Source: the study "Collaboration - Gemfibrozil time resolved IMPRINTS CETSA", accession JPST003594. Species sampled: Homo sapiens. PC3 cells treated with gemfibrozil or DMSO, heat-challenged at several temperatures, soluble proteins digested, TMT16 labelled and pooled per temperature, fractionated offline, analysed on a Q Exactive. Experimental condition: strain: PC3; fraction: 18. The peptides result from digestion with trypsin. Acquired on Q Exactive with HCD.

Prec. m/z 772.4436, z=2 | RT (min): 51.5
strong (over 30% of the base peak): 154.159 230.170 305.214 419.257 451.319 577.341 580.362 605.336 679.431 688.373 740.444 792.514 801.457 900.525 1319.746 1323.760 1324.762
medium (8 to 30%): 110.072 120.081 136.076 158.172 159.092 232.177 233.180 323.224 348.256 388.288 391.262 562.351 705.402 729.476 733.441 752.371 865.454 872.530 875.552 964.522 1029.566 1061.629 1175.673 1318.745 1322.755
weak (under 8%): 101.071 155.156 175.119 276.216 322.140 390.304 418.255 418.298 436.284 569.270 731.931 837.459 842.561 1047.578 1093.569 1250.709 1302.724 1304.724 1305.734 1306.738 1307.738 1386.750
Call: [TMTpro]-NWM[Oxidation]LVEK[TMTpro]
Probability correct: 99%
PTMs: a TMTpro tag on the N-terminus, oxidation on M3 and a TMTpro tag on K7; Elemental formula: C58[13C]14H116N12[15N]4O18S; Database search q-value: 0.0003; Protein's organism: Homo sapiens; Observed mass: 1542.873 Da; Residues the ladder does not order: none
Fragment ions: 451.32 -> y1 +K[TMTpro], 580.36 -> y2 +E, 679.43 -> y3 +V, 792.51 -> y4 +L, 419.26 -> b1 +[TMTpro]-N, 605.34 -> b2 +W, 752.37 -> b3 +M[Oxidation], 865.45 -> b4 +L, 964.52 -> b5 +V, 1093.57 -> b6 +E, 562.35 -> y2-18, 875.55 -> y5-64, 1061.63 -> y6-64, 688.37 -> b3-64, 801.46 -> b4-64, 900.53 -> b5-64, 1029.57 -> b6-64, 391.26 -> a1, 577.34 -> a2, 837.46 -> a4, 740.44 -> parent-64^2+, 159.09 -> imm. W, 305.21 -> cleaved tag